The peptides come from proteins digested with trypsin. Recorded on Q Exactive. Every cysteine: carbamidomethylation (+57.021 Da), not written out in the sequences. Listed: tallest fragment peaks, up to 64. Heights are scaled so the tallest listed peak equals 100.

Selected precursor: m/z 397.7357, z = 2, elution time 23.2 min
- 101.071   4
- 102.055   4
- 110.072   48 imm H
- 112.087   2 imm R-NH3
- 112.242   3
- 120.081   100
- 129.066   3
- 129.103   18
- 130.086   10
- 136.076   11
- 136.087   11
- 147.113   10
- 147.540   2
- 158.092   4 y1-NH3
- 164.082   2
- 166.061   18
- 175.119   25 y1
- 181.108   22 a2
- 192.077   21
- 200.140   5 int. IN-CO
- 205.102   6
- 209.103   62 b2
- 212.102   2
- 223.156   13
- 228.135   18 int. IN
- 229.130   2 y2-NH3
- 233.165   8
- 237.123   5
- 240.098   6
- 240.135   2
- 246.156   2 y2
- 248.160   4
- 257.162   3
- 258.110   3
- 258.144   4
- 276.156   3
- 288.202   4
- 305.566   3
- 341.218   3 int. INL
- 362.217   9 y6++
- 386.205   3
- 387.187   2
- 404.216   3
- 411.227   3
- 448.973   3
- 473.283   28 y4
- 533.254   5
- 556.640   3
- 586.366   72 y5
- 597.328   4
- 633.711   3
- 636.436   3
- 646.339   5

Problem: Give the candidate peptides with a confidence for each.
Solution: AHINLAR
Conf.: 0.98
Also possible: -

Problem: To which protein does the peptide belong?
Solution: Peptidase, M24 (TPE_1651, S6A0D7, Treponema pedis), residues 428 to 434.

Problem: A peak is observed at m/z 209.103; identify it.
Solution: The ion b2 gives the peak at m/z 209.103; it corresponds to the first 2 residues (AH), charge 1+.